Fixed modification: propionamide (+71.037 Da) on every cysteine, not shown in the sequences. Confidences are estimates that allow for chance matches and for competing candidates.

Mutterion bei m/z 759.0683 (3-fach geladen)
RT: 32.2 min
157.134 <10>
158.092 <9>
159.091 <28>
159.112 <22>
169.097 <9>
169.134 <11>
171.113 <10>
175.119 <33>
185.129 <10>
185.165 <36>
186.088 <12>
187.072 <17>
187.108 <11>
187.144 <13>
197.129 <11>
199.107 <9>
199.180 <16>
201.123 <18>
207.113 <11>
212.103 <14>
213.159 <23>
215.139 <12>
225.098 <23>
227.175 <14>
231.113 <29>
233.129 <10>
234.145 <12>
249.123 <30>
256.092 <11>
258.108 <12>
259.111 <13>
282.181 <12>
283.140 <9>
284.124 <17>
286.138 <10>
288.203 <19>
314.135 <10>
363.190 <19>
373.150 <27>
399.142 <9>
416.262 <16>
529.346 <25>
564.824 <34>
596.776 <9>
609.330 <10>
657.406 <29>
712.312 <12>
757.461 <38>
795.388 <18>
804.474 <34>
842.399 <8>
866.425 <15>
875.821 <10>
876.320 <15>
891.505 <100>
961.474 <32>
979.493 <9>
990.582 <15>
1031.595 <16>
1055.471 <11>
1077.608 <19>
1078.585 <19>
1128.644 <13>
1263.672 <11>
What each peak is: 175.119 y1, 288.203 y2, 416.262 y3, 529.346 y4, 657.406 y5, 804.474 y6, 891.505 y7, 990.582 y8, 1077.608 y9, 1263.672 y11, 213.159 b2, 158.092 y1-NH3, 282.181 b3-H2O, 185.165 a2, 258.108 internal EAG
Plausible peptides:
1. LVSVGNLEEAGESVSFQLQIR: very strong, 99%
PTMs: none
Monoisotopic mass: 2274.1856 Da
Mass error: -1.1 ppm
Backbone bonds with an ion: 11 of 20
Peptide ends: one end was not made by the enzyme
Order not fixed by the main ion series: L1-V2, S3-A10, G11-E12

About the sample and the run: Organism(s): Homo sapiens. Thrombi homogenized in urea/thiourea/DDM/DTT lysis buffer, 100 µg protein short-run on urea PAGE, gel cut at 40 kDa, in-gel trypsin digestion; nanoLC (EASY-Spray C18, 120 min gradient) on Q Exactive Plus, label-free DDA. Experimental condition: material: cerebral thrombus; clinical group: acute ischemic stroke with large vessel occlusion; treatment: mechanical thrombectomy; extract: gel portion 130-40 kDa, in-gel tryptic digest. Proteolysis: trypsin. Fragmentation method: HCD.